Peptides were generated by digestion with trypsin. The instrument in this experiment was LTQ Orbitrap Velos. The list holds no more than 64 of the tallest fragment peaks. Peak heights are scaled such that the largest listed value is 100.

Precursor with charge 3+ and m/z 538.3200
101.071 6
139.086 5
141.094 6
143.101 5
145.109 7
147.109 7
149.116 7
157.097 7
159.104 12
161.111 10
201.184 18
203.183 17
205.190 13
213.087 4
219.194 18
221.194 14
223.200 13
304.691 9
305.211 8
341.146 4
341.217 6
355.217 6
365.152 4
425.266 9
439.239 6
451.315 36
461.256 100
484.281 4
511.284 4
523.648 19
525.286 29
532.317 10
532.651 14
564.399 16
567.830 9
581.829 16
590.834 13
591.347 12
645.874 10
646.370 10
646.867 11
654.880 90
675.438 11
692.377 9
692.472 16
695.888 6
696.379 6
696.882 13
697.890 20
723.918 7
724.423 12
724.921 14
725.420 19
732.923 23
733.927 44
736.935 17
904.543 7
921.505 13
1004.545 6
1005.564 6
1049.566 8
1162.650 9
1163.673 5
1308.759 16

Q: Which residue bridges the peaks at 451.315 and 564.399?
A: The observed gap, 113.084, agrees with the residue mass of leucine or isoleucine (L/I), 113.084.

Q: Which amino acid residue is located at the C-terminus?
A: Lysine (K).

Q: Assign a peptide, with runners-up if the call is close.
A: [+304.2054]-FRTPDQLK[+304.2054]
Match probability: 90%
Lower-ranked matches: none in contention

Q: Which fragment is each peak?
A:
| m/z | ion |
|---|---|
| 461.26 | b(5)++ |
| 451.32 | y(1) |
| 525.29 | b(6)++ |
| 581.83 | b(7)++ |
| 564.40 | y(2) |
| 532.65 | parent-NH3+++ |
| 921.51 | b(5) |
| 591.35 | b(2)-NH3 |
| 675.44 | y(3)-NH3 |
| 532.32 | parent-H2O+++ |
| 304.69 | b(2)++ |
| 1162.65 | b(7) |
| 305.21 | intact tag |
| 1049.57 | b(6) |
| 904.54 | y(5) |
| 101.07 | imm. Q |
| 355.22 | b(3)++ |
| 341.15 | internal PDQ |